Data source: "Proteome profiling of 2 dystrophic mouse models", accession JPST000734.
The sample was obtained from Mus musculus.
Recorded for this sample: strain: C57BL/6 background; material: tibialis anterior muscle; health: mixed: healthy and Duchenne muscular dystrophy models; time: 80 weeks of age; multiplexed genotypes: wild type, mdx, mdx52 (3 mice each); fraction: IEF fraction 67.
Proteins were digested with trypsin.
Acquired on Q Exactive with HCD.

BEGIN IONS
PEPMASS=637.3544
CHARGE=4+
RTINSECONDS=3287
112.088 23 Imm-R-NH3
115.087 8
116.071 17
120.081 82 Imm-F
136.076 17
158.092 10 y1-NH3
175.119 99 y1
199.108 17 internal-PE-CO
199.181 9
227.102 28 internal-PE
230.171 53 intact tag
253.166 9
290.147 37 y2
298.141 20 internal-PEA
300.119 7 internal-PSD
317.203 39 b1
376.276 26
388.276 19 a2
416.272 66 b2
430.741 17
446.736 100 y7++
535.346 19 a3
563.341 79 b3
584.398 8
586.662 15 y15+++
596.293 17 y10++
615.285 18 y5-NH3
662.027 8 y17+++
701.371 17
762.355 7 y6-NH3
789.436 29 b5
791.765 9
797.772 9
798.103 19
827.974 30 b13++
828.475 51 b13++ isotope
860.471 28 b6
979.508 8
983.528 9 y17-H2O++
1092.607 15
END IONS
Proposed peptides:
* [TMT6plex]-SVFPEAIIIRPSDIFGREDR 0.90
Mods: a TMT 6/10/11-plex tag on the N-terminus
Theoretical neutral mass: 2545.3856 Da
Protein's organism: Mus musculus
Observed mass: 2545.388 Da
Order not shown by the fragments: P4-E5, I7-R10, P11-D13, I14-E18